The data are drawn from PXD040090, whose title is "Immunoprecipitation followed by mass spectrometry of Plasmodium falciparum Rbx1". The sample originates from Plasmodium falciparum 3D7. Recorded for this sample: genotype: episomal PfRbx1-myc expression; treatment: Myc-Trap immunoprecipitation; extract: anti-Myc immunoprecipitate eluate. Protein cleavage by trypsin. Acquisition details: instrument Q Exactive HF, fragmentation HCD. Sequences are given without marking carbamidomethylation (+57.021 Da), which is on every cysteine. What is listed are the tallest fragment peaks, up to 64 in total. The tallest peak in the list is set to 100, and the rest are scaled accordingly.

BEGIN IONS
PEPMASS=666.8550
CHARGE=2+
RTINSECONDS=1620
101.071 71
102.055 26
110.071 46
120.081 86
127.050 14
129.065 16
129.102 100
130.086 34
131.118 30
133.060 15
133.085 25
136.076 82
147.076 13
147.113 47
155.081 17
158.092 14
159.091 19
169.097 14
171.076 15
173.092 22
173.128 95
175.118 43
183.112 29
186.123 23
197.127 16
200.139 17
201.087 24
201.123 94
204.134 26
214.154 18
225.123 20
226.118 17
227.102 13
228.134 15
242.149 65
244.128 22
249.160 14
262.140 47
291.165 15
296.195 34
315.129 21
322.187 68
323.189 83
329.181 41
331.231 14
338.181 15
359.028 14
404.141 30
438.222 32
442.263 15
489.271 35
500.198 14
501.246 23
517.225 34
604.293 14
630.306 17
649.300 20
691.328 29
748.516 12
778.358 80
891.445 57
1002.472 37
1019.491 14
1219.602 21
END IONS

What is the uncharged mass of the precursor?
Multiplying (m/z − 1.00728) by 2 gives a neutral mass of 1331.695 Da.

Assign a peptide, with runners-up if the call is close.
#1 ISLQLSSDNIDK (confidence 99%)

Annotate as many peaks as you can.
y1 = 147.113 | y2 = 262.140 | y4 = 489.271 | y5 = 604.293 | y6 = 691.328 | y7 = 778.358 | y8 = 891.445 | y9 = 1019.491 | y11 = 1219.602 | b2 = 201.123 | b4 = 442.263 | y1-H2O = 129.102 | y1-NH3 = 130.086 | y2-H2O = 244.128 | y9-NH3 = 1002.472 | y9-H2O 2+ = 501.246 | b2-H2O = 183.112 | b3-H2O = 296.195 | a2 = 173.128 | SLQ internal = 329.181 | SSDN internal = 404.141 | imm(Q) = 101.071